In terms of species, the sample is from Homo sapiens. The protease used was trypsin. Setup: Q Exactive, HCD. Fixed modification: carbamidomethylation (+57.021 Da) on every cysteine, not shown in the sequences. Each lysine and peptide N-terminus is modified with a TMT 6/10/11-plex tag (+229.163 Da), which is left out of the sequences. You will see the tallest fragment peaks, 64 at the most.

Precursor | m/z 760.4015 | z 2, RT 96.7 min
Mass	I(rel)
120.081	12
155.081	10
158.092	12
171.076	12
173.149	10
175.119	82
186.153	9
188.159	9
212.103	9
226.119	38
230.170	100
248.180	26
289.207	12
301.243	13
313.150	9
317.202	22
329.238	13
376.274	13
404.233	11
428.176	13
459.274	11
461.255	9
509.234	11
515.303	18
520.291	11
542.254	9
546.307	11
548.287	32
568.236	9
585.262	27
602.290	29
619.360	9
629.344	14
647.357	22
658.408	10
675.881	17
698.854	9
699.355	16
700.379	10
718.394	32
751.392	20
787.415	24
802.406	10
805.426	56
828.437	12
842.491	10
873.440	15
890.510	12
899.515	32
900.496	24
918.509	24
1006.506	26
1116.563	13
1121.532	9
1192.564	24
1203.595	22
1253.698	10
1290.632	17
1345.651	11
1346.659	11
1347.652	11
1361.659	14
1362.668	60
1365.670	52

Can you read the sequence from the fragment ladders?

The neutral mass of the precursor (m/z 760.4015, 2+) is 1518.788 Da.

y fragments, read from the C-terminus, starting with one water and one proton (19.018):
y1 175.119: +156.101 = R
y 602.290: +427.171 = a gap that this step does not resolve
y 802.406: +200.116 = a mass that would fit L/I + S, or T + V
y 873.440: +71.034 = A
y 1116.563: +243.123 = a mass that would fit R + S
y 1203.595: +87.032 = S
From the last y ion to the whole peptide (MH+): 316.20 = S with the terminal +229.16

b ladder from the N-terminus, baseline proton = 1.007:
b1 317.202: +316.195 = S with the terminal +229.16
b2 404.233: +87.031 = S
b3 461.255: +57.022 = G
b4 548.287: +87.032 = S
b5 647.357: +99.070 = V
b6 718.394: +71.037 = A
b7 805.426: +87.032 = S
b8 918.509: +113.083 = L/I

Sequence with mass gaps: SSGSVASL<427.171>R. L = Leu or Ile.

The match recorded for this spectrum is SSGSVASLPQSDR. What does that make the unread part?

427.171 = PQSD (calculated 427.170)
Peptide mass: 1518.784 Da (calculated).

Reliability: firm
Ion assignments: 158.092 -> y1-NH3 | 175.119 -> y1 | 226.119 -> int. PQ | 230.170 -> tag ion | 289.207 -> a1 | 313.150 -> int. PQS | 317.202 -> b1 | 404.233 -> b2 | 428.176 -> int. PQSD | 461.255 -> b3 | 520.291 -> a4 | 548.287 -> b4 | 585.262 -> y5-NH3 | 602.290 -> y5 | 619.360 -> a5 | 629.344 -> b5-H2O | 647.357 -> b5 | 700.379 -> b6-H2O | 718.394 -> b6 | 751.392 -> parent-H2O++ | 787.415 -> b7-H2O | 802.406 -> y7 | 805.426 -> b7 | 873.440 -> y8 | 890.510 -> a8 | 900.496 -> b8-H2O | 918.509 -> b8 | 1116.563 -> y11 | 1203.595 -> y12